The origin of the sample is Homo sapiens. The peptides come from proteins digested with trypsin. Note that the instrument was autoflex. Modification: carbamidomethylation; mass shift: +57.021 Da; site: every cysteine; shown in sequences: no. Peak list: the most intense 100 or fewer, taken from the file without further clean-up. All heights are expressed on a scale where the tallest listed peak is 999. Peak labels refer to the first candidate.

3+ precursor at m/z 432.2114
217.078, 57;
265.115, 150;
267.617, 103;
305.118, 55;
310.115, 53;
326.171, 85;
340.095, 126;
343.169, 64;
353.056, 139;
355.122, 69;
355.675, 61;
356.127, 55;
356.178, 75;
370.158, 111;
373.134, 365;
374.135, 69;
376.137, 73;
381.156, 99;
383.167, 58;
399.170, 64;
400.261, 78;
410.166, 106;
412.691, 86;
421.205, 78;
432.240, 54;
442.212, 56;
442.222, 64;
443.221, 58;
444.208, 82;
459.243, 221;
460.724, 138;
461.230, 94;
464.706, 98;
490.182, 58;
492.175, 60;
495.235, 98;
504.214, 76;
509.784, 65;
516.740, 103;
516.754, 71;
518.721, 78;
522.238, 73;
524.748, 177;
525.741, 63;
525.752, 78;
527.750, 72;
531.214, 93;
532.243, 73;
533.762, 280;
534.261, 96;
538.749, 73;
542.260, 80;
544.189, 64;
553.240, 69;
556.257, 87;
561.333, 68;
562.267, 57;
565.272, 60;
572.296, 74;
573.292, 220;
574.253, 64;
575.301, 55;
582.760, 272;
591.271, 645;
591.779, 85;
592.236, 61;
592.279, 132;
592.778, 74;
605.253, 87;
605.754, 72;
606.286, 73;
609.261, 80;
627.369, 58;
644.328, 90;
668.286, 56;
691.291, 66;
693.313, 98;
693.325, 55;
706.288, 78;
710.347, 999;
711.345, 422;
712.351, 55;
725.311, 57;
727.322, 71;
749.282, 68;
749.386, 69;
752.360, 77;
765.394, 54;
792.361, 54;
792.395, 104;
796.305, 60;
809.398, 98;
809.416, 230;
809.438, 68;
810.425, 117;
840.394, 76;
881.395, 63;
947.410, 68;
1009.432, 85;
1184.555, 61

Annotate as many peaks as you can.
m/z 459.243: y3
m/z 573.292: y4
m/z 710.347: y5
m/z 355.675: y5^2
m/z 809.416: y6
m/z 533.762: y8^2
m/z 356.178: y8^3
m/z 591.271: y9^2
m/z 442.222: y3-17
m/z 556.257: y4-17
m/z 693.325: y5-17
m/z 792.395: y6-17
m/z 460.724: y7-17^2
m/z 524.748: y8-18^2
m/z 582.760: y9-17^2
m/z 355.122: int DEQ-18
m/z 373.134: int DEQ
m/z 374.135: int DEQ M+1
m/z 461.230: y7-17^2 M+1
m/z 534.261: y8^2 M+1
m/z 711.345: y5 M+1
m/z 712.351: y5 M+2
m/z 810.425: y6 M+1

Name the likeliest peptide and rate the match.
{"IDEQVHNHFR": 0.99}